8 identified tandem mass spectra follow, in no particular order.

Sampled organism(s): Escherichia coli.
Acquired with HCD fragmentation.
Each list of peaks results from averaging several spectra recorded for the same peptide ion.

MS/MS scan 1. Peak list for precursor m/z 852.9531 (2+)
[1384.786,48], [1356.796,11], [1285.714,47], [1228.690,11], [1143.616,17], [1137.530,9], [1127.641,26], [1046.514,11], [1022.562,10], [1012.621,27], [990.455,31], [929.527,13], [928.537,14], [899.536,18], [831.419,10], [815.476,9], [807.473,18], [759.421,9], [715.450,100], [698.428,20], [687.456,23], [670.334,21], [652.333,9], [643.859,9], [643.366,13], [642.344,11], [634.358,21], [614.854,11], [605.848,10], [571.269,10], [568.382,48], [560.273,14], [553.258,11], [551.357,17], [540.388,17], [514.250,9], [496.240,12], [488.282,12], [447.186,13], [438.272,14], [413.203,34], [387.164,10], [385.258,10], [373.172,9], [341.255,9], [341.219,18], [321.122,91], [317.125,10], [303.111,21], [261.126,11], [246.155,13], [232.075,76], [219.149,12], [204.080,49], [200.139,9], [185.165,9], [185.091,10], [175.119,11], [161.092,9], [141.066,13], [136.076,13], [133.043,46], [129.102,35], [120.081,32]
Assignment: KVLNIFPSIDTGVC[Carbamidomethyl]AA [99%]
Modifications: carbamidomethylation on C14
Theoretical neutral mass: 1703.8916 Da
Bond coverage: 10 of 15
Organism: Escherichia coli
Identified fragments: 715.450 b6, 321.122 y3, 232.075 int. C[Carbamidomethyl]A, 204.080 int. C[Carbamidomethyl]A-CO, 1384.786 b13, 568.382 b5, 1285.714 b12, 133.043 C(cam) immonium, 413.203 int. PSID, 120.081 F immonium, 990.455 y10, 1012.621 b9, 1127.641 b10, 687.456 a6, 634.358 b12-H2O 2+, 303.111 y3-H2O, 698.428 b6-NH3, 899.536 b8, 341.219 int. LNI, 551.357 b5-NH3, 540.388 a5, 438.272 b4-NH3, 643.366 b12 2+, 488.282 int. LNIF, 1356.796 a13, 614.854 b11 2+, 1228.690 b11, 317.125 int. GVC[Carbamidomethyl], 185.091 int. PS, 605.848 b11-H2O 2+, 571.269 int. PSIDTG, 161.092 y2, 643.859 b12 2+ M+1, 341.255 b3, 514.250 int. PSIDT, 373.172 int. DTGV, 1137.530 y11

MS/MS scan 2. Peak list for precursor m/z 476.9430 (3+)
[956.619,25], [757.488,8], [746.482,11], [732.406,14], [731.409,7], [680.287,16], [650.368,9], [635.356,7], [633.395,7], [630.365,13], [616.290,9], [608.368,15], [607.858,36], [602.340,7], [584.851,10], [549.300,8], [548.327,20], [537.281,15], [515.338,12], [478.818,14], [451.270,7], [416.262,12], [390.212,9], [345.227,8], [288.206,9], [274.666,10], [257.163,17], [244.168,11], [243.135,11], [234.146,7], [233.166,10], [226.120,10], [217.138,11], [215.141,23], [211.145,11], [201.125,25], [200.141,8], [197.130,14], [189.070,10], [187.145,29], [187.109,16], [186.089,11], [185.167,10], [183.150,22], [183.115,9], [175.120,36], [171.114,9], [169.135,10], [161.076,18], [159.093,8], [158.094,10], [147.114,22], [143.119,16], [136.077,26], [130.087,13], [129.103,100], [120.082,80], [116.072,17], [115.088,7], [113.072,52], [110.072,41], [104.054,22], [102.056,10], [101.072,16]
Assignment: KHLGMLVLFASGR [90%]
Modifications: none
Theoretical neutral mass: 1427.8071 Da
Bond coverage: 4 of 12
Organism: Escherichia coli
Identified fragments: 120.082 F immonium, 110.072 H immonium, 175.120 y1, 104.054 M immonium, 537.281 y5, 732.406 y7-NH3, 158.094 y1-NH3, 390.212 y4, 650.368 y6, 549.300 b5-H2O, 731.409 y7-H2O

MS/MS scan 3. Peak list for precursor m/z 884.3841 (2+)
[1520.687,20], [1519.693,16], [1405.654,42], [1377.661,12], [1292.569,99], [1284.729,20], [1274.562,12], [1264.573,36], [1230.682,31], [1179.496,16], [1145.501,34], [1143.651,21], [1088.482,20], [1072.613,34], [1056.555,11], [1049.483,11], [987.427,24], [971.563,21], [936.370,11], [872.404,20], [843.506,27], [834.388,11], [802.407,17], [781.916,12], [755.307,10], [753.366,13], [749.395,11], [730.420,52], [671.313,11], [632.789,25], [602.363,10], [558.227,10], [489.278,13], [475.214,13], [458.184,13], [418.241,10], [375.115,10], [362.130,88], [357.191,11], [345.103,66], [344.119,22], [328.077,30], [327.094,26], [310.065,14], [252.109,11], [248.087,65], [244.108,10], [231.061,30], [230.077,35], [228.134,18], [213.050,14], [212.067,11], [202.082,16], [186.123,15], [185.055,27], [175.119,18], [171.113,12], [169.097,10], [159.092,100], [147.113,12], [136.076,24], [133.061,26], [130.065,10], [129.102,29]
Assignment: LGWSQYHDTGFIDN[Deamidated]N [85%]; LGWSQYHDTGFIDNN[Deamidated] [10%]
Modifications: deamidation on N14
Theoretical neutral mass: 1766.7536 Da
Bond coverage: 10 of 14
Identified fragments for the first candidate: 159.092 W immonium, 1292.569 b11, 345.103 y3-H2O, 248.087 y2, 1405.654 b12, 1264.573 a11, 230.077 y2-H2O, 1145.501 b10, 231.061 y2-NH3, 133.061 y1, 987.427 b8, 136.076 Y immonium, 872.404 b7, 1088.482 b9, 1520.687 b13, 458.184 y4-H2O, 171.113 b2, 1377.661 a12, 1274.562 b11-H2O, 357.191 b3, 244.108 int. GW

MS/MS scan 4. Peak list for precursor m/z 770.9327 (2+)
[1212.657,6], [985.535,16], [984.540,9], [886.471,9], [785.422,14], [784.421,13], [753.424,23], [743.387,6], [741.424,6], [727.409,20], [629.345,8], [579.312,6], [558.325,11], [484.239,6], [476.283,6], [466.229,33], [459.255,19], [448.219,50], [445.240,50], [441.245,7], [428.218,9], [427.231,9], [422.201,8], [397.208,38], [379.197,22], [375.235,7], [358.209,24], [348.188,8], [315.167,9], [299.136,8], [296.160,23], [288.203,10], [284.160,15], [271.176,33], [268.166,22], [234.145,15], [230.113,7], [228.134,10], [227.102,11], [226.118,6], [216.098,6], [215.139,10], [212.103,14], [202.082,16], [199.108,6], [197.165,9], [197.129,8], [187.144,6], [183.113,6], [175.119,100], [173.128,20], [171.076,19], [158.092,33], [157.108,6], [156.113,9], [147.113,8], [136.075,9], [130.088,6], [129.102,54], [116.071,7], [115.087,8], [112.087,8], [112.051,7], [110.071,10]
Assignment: KLSN[Deamidated]IVTPELPNSK [90%]
Modifications: deamidation on N4
Theoretical neutral mass: 1539.8508 Da
Bond coverage: 8 of 13
Identified fragments: 129.102 y1-H2O, 445.240 y4, 234.145 y2, 784.421 y7, 558.325 y5, 984.540 y9, 428.218 y4-NH3, 427.231 y4-H2O, 348.188 y3, 147.113 y1, 1212.657 y11, 130.088 y1-NH3

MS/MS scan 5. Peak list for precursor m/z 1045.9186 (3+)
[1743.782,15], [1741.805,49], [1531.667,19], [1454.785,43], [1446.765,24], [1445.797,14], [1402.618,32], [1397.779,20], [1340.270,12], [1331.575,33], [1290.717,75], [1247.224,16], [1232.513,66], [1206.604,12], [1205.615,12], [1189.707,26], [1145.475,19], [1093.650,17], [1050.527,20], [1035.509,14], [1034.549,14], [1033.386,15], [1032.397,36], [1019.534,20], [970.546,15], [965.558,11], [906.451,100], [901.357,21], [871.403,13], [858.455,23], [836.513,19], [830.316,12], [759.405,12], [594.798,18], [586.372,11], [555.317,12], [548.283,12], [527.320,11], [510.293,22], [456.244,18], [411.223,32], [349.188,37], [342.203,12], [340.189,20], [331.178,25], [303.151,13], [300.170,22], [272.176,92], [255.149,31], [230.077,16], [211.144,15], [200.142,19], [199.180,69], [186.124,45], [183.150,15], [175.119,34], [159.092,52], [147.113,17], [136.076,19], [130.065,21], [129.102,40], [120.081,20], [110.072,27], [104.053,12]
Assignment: LIDN[Deamidated]VSDTLILRPLISYDKEHIINLAR [90%]
Modifications: deamidation on N4
Theoretical neutral mass: 3134.7339 Da
Bond coverage: 11 of 26
Organism: Escherichia coli
Identified fragments: 1290.717 y22 2+, 199.180 a2, 175.119 y1, 110.072 H immonium, 1189.707 y20 2+, 1446.765 y25-NH3 2+, 1397.779 y24 2+, 836.513 y7, 136.076 Y immonium, 1093.650 y9, 1247.224 y21 2+, 1445.797 b25 2+, 1340.270 y23 2+, 342.203 b3, 586.372 y5, 965.558 y8

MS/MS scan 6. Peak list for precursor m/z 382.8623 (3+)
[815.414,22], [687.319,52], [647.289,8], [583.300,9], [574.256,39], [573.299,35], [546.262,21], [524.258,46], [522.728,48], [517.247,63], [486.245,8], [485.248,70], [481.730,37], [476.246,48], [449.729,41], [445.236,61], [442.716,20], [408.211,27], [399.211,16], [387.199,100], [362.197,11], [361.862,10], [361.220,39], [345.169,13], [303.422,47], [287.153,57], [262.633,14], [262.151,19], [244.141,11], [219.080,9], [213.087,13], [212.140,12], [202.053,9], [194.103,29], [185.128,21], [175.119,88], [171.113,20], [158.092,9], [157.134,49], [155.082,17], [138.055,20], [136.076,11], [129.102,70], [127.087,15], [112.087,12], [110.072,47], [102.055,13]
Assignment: LAM[Oxidation]KYHPDR [99%]
Modifications: oxidation on M3
Theoretical neutral mass: 1145.5652 Da
Bond coverage: 7 of 8
Organism: Escherichia coli
Identified fragments: 387.199 y3, 175.119 y1, 485.248 y8-CH4SO 2+, 517.247 y8 2+, 687.319 y5, 157.134 a2, 110.072 H immonium, 524.258 y4, 449.729 y7-CH4SO 2+, 481.730 y7 2+, 194.103 y3 2+, 408.211 y6 2+, 815.414 y6, 185.128 b2, 399.211 y6-H2O 2+, 262.633 y4 2+, 213.087 int. PD, 345.169 y8 3+, 112.087 R-NH3 immonium, 136.076 Y immonium, 158.092 y1-NH3, 219.080 int. AM[Oxidation]

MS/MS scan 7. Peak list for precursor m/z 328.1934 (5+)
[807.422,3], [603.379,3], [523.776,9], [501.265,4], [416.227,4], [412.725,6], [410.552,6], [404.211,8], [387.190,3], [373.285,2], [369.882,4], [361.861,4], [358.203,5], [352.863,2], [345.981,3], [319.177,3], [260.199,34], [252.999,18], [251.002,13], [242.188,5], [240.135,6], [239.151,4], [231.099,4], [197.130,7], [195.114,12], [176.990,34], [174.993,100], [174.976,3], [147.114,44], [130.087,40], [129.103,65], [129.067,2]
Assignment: KQLDHGQKVTELLK [90%]
Modifications: none
Theoretical neutral mass: 1635.9308 Da
Bond coverage: 5 of 13
Organism: Escherichia coli
Identified fragments: 129.103 y1-H2O, 147.114 y1, 130.087 y1-NH3, 260.199 y2, 404.211 b7 2+, 240.135 b2-NH3, 242.188 y2-H2O, 239.151 b2-H2O, 807.422 b7, 603.379 y5, 373.285 y3

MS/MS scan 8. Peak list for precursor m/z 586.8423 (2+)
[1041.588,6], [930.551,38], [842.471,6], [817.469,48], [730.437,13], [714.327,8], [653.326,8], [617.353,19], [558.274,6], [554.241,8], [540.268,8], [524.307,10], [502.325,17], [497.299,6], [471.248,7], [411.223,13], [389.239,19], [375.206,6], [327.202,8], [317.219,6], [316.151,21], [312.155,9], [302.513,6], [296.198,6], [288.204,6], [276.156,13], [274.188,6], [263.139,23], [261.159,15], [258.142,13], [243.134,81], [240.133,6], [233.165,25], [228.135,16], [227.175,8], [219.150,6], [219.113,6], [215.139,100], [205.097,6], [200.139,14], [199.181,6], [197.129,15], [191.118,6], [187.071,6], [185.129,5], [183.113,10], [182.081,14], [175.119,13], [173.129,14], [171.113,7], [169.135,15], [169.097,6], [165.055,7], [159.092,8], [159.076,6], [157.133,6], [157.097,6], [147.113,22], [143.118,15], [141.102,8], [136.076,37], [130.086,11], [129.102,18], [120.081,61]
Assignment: LEISLDLLEK [99%]
Modifications: none
Theoretical neutral mass: 1171.6700 Da
Bond coverage: 8 of 9
Organism: Escherichia coli
Identified fragments: 215.139 a2, 243.134 b2, 817.469 y7, 930.551 y8, 147.113 y1, 316.151 int. SLD, 617.353 y5, 389.239 y3, 129.102 y1-H2O, 502.325 y4, 258.142 y2-H2O, 730.437 y6, 276.156 y2, 130.086 y1-NH3, 227.175 int. LL, 471.248 int. DLLE, 199.181 int. LL-CO, 1041.588 y9-H2O